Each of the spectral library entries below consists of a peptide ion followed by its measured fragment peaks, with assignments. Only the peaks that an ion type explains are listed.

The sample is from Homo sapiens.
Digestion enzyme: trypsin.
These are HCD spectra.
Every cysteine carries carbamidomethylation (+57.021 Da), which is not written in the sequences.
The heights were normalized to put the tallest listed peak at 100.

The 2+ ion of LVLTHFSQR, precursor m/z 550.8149
101.071 15 immonium Q
110.072 87 immonium H
112.087 9 immonium R-17
120.081 76 immonium F
158.093 12 y1-17
175.119 65 y1
185.165 100 a2
187.145 9 internal-LT-28
197.128 6 internal-LT-18
207.113 8 internal-FS-28
213.160 64 b2
215.139 46 internal-LT
235.106 10 internal-FS
239.115 8 internal-TH
337.672 45 y5(2+)
352.197 8 internal-LTH
388.196 26 y6(2+)
390.210 23 y3
444.739 21 y7(2+)
494.272 6 y8(2+)
537.278 56 y4
674.337 51 y5
775.386 67 y6
888.468 77 y7
987.543 9 y8
Match confidence: confident

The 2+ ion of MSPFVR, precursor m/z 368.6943
120.081 63 immonium F
158.092 8 y1-17
175.119 54 y1
191.085 36 a2
217.134 5 internal-PF-28
219.080 7 b2
245.128 4 internal-PF
257.161 5 y2-17
259.658 52 y4(2+)
274.188 24 y2
421.256 36 y3
518.309 100 y4
605.340 40 y5
Match confidence: confident

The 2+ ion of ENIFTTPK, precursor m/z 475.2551
120.081 28 immonium F
129.102 13 y1-18
130.086 4 y1-17
147.113 11 y1
226.082 33 b2-18
226.155 12 y2-18
244.093 27 b2
244.165 100 y2
249.125 4 internal-FT
339.167 19 b3-18
345.214 26 y3
428.252 5 y4-18
446.260 41 y4
575.315 6 y5-18
593.329 99 y5
706.411 20 y6
820.460 4 y7
Match confidence: confident

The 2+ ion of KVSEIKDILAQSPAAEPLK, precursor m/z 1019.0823
147.113 33 y1
169.097 9 internal-PA
200.176 6 a2
211.144 18 b2-17
217.082 11 internal-SE
227.103 10 internal-EP
228.171 7 b2
242.188 8 y2-18
260.197 26 y2
298.140 4 internal-AEP
339.240 9 y3-18
357.251 100 y3
369.177 28 internal-PAAE
444.247 6 b4
468.282 23 y4-18
486.295 11 y4
529.335 25 a5
539.318 6 b5-18
557.327 38 b5
685.428 8 b6
725.420 31 y7
782.442 8 b7-18
800.456 11 b7
812.451 24 y8
905.504 7 y17(2+)
923.488 7 y9-17
940.521 7 y9
1011.553 31 y10
1026.621 8 b9
1124.635 40 y11
1237.708 21 y12
1312.749 7 b12
1352.741 22 y13
1480.832 23 b14
1680.925 19 b16
Match confidence: confident

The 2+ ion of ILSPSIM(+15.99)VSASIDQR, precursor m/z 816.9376
157.098 3 internal-SP-28
185.092 7 internal-SP
199.180 28 a2
227.175 22 b2
298.177 6 internal-LSP
303.178 74 y2
314.209 9 b3
418.204 9 y3
445.208 5 internal-PSIM(+15.99)
544.279 4 internal-PSIM(+15.99)V
568.293 10 y10(2+)
618.320 22 y5
628.337 18 y12-64(2+)
651.823 6 y12-17(2+)
660.335 100 y12(2+)
689.352 17 y6
694.841 16 y13-18(2+)
695.348 20 y13-18(2+) isotope
703.848 49 y13(2+)
776.392 53 y7
875.456 30 y8
958.492 16 y9-64
1022.499 38 y9
1135.577 7 y10
1222.606 5 y11
1319.663 17 y12
1406.689 15 y13
Match confidence: confident